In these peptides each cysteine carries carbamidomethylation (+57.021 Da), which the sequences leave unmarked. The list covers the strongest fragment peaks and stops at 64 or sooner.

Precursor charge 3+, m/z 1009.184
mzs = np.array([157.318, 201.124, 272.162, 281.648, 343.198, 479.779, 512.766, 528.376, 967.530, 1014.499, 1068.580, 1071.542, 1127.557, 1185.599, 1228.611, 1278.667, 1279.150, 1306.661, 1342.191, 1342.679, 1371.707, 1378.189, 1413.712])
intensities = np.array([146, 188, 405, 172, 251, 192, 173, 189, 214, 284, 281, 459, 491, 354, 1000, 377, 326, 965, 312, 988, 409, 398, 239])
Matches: {"SLAAAGVSDLLVDTGFHPDDLVNLEELSK": "90%"}
PTMs: none; Molecular formula: C133H213N33O47; Theoretical neutral mass: 3024.5292 Da; Bonds covered: 7 of 28; From protein: Amidohydrolase (FEAC_09210, A0A0D8FWB9); Position in protein: 102-130; Species: Ferrimicrobium acidiphilum
Peak labels: 1371.707 (y12), 1014.499 (y18^2), 1228.611 (y22^2), 1306.661 (y24^2), 1342.191 (y25^2), 201.124 (b2), 272.162 (b3), 343.198 (b4)

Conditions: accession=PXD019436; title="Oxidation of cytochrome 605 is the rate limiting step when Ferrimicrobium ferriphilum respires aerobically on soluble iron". The specimen is from Ferrimicrobium acidiphilum DSM 19497. Conditions of this sample: strain: DSM 19497; material: cells. The proteins had been digested by trypsin. The instrument in this experiment was Orbitrap Fusion; ions were fragmented by HCD.